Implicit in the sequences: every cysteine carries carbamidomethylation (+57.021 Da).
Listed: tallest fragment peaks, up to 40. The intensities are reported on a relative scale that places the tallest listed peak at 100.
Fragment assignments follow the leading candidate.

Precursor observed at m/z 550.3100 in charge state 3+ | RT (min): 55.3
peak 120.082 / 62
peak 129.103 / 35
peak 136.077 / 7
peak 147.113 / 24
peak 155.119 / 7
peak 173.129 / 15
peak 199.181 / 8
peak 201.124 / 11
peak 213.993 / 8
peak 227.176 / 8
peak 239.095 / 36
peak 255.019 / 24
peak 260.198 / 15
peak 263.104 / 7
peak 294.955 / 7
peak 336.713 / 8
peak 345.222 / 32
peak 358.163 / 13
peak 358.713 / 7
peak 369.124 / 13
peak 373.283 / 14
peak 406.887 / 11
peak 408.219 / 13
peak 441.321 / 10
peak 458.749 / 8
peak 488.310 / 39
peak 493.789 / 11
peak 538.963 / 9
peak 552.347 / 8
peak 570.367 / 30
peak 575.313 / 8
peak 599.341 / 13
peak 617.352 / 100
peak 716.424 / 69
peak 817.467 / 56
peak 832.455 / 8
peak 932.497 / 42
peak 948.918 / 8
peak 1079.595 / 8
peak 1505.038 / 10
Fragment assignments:
147.113: y1+
260.198: y2+
373.283: y3+
488.310: y4+
617.352: y5+
716.424: y6+
358.713: y6++
817.467: y7+
932.497: y8+
129.103: b2++
441.321: b4+
570.367: b5+
832.455: b7+
599.341: y5-H2O+
552.347: b5-H2O+
408.219: b7-NH3++
458.749: b8-NH3++
173.129: internal TV-CO
199.181: internal LL-CO
201.124: internal TV
227.176: internal LL
263.104: internal FD
358.163: internal EDL
120.082: imm(F)
Likeliest peptide: KKIAEFDTVEDLLK (confidence 0.90)
Modifications: none | Intensity explained: 75% | From protein: Platelet-derived growth factor D (PDGFD, Q9GZP0) | Location: 212-225 | Protein's organism: Homo sapiens

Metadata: The biological source of the sample is Homo sapiens. Precursors were fragmented using HCD.